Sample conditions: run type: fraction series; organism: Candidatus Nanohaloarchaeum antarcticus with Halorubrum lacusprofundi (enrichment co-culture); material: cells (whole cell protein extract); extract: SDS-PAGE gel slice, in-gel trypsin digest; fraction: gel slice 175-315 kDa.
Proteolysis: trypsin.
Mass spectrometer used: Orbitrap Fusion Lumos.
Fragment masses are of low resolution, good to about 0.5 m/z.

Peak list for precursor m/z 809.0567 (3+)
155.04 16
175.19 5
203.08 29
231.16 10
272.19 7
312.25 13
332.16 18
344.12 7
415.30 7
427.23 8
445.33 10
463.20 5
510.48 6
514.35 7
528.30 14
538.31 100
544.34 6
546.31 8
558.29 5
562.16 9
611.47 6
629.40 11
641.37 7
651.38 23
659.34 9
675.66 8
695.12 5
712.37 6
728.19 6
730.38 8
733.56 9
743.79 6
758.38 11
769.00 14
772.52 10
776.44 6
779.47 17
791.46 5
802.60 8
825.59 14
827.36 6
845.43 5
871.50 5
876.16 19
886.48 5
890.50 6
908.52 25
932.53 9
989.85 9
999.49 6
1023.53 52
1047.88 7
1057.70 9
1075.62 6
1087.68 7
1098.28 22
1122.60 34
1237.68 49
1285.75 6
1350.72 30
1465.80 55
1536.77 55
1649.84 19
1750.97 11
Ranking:
  VMTDDLTLADLDVDEQIPEHR | very high
Modifications: none; Share of listed intensity explained: 75%; Measured neutral mass: 2424.148 Da; Order not shown by the fragments: V1-M2, P18-E19
Ions assigned: 175.19: y1, 203.08: a2, 231.16: b2, 312.25: y2, 332.16: b3, 538.31: y4, 544.34: b5-H2O, 562.16: b5, 651.38: y5, 733.56: y12++, 758.38: b7-H2O, 769.00: y13++, 776.44: b7, 779.47: y6, 825.59: y14++, 871.50: b8-H2O, 876.16: y15++, 890.50: y7-H2O, 908.52: y7, 932.53: y16++ or a9, 989.85: y17++, 1023.53: y8, 1047.88: y18++, 1057.70: b19++, 1075.62: b10, 1098.28: y19++, 1122.60: y9, 1237.68: y10, 1350.72: y11, 1465.80: y12, 1536.77: y13, 1649.84: y14, 1750.97: y15